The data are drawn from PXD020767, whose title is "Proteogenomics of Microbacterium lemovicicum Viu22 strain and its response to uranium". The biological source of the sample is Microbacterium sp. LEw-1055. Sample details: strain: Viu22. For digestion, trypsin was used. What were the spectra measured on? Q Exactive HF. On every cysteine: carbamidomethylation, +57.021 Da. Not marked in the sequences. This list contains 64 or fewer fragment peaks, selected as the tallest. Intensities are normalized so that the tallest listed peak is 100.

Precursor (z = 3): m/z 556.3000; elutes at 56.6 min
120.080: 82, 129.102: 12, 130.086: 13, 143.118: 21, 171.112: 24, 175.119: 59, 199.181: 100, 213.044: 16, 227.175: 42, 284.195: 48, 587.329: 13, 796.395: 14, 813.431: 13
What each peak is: 175.119 y1 +R, 587.329 y5, 813.431 y7 +PE, 227.175 b2 +IL, 284.195 b3 +G, 199.181 a2, 143.118 LG-CO internal, 171.112 LG internal
First choice: ILGLAGVDDPEGQARR
Assignment confidence: probable, 90%
Formula: C70H119N23O24
Precursor mass error: -1.0 ppm
Measured neutral mass: 1665.878 Da